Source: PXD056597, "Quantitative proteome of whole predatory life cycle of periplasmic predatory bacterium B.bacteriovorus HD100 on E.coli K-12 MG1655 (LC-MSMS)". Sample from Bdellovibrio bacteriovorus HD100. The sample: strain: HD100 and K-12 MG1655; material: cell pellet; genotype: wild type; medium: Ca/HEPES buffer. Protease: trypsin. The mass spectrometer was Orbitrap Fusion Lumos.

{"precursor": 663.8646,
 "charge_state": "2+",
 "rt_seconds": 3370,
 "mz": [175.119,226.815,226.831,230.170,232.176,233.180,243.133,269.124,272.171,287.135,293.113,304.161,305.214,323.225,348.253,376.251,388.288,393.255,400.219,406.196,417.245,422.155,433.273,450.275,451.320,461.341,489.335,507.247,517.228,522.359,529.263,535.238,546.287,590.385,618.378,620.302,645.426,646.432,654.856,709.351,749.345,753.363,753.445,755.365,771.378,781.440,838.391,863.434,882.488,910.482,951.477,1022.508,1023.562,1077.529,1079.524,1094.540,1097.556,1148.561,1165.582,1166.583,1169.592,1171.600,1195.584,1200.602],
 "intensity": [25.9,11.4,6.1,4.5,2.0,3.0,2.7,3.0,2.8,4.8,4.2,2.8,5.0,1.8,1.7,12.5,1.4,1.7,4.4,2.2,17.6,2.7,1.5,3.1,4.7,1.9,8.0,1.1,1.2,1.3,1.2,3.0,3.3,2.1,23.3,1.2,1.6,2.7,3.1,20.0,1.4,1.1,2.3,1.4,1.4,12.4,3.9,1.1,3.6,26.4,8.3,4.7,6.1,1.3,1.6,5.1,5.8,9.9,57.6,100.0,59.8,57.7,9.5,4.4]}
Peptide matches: {"[TMTpro]-AIEYEIER": "99%"}
Theoretical neutral mass: 1325.7152 Da | Precursor mass error: -0.4 ppm | Share of listed intensity explained: 35% | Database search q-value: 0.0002 | Source protein: Aspartyl/glutamyl-tRNA(Asn/Gln) amidotransferase subunit B (gatB, P61341) | Protein positions: 226-233 | Measured neutral mass: 1325.715 Da
Annotation:
  175.119 y1
  287.135 y2-17
  304.161 y2
  305.214 tag ion
  348.253 a1
  376.251 b1
  400.219 y3-17
  406.196 internal IEY
  417.245 y3
  422.155 internal EYE
  461.341 a2
  489.335 b2
  529.263 y4-17
  535.238 internal IEYE
  546.287 y4
  590.385 a3
  618.378 b3
  654.856 prec-18^2
  709.351 y5
  753.445 a4
  781.440 b4
  838.391 y6
  882.488 a5
  910.482 b5
  951.477 y7
  1023.562 b6